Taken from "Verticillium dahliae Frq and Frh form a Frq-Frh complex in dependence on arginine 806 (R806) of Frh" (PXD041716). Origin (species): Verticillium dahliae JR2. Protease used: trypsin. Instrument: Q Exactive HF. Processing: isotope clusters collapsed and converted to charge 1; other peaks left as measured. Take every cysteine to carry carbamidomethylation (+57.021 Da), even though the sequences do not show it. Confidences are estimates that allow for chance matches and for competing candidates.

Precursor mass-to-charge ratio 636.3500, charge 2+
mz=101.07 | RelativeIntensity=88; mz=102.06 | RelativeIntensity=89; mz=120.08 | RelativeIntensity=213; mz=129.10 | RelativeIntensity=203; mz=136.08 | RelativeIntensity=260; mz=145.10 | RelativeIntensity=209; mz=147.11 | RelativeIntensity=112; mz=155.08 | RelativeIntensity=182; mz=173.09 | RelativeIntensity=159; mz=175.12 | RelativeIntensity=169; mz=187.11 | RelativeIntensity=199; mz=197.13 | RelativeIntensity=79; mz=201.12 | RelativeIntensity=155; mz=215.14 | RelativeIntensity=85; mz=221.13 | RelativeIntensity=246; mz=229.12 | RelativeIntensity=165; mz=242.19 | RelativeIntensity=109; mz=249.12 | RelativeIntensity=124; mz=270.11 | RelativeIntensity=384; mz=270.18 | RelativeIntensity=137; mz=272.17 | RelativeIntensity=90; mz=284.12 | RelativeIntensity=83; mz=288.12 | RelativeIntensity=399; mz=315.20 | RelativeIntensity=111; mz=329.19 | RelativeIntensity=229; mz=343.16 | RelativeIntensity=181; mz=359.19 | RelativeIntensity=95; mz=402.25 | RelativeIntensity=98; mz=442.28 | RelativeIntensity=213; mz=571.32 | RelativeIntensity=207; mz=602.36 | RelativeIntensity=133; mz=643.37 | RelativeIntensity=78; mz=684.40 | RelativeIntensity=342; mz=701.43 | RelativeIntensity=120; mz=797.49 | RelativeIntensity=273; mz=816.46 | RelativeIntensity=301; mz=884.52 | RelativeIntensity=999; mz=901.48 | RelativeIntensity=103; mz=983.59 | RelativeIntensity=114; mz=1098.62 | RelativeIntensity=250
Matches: {"ATDVSLLEIGPR picked at isotope +1": 0.90}
Molecular formula: C55H95N15O19
Intensity explained: 60%
Bond coverage: 10 of 11
Peak labels:
  102.06 imm(E)
  145.10 a2
  155.08 b2-H2O
  173.09 b2
  175.12 y1
  187.11 internal VS
  201.12 internal SL
  270.11 b3-H2O
  272.17 y2
  288.12 b3
  329.19 y3
  442.28 y4
  571.32 y5
  684.40 y6
  797.49 y7
  884.52 y8
  983.59 y9
  1098.62 y10